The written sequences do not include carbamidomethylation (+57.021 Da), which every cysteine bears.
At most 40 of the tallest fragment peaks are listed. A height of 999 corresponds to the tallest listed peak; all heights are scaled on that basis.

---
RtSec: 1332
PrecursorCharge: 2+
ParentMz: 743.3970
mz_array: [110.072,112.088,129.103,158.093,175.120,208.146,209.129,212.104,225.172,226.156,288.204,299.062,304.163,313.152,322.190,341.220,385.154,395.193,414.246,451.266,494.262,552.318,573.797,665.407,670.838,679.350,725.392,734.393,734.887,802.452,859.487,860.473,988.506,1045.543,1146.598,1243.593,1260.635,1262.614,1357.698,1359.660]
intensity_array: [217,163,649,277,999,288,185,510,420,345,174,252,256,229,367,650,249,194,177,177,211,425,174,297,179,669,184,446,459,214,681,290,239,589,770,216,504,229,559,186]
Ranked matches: {"KPNTGEGHITYLR": "99%"}
PTMs: none | Calculated mass: 1484.7736 Da | Error: +3.9 ppm | Cleavages seen: 12 of 12 | Neutral mass: 1484.779 Da | Order not shown by the fragments: none
Labelled peaks:
  175.120 y1
  288.204 y2
  451.266 y3
  552.318 y4
  665.407 y5
  802.452 y6
  859.487 y7
  988.506 y8
  1045.543 y9
  1146.598 y10
  573.797 y10^2
  1260.635 y11
  1357.698 y12
  679.350 y12^2
  226.156 b2
  158.093 y1-17
  1243.593 y11-17
  670.838 y12-17^2
  208.146 b2-18
  209.129 b2-17
  322.190 b3-18
  734.393 precursor-18^2
  734.887 precursor-17^2
  212.104 int PN
  313.152 int PNT
  110.072 H immonium
  112.088 R-17 immonium

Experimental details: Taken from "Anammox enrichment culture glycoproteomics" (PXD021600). Organisms in this study: Candidatus Kuenenia stuttgartensis and Candidatus Brocadia sapporoensis. Protein digestion was performed with trypsin. Acquisition: HCD on Q Exactive.